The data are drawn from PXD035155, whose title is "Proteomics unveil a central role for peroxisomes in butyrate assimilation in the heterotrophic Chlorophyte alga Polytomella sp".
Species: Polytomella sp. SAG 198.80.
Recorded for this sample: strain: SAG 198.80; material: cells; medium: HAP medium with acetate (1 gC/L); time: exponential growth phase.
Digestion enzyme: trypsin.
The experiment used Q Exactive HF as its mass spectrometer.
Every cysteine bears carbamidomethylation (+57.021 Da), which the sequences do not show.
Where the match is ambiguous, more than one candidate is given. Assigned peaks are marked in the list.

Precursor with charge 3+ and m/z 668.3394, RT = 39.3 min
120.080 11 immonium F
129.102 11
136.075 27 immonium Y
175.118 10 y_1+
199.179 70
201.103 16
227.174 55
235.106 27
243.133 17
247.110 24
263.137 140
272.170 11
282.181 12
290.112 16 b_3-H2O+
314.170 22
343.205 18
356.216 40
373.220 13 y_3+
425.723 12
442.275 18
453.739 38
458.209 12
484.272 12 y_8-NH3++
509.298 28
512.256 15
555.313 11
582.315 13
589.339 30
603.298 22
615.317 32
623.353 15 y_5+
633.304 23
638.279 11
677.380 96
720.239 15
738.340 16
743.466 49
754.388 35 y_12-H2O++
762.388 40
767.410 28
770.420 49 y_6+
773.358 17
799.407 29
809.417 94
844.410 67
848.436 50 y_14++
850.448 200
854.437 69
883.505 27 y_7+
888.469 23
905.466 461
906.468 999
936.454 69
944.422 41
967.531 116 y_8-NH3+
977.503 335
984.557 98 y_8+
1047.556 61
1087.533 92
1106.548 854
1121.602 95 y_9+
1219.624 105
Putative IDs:
#1 GSYVAQFEHTLFLHPTR 90%
Molecular formula: C93H135N25O25
Precursor mass error: -4.9 ppm
Protein: Methionine aminopeptidase 2 (PPAR00522_LOCUS16391, A0A7S0YJQ9)
Measured neutral mass: 2001.996 Da
Residues whose order the peaks leave open: G1-Y3, V4-E8, L13-H14, P15-T16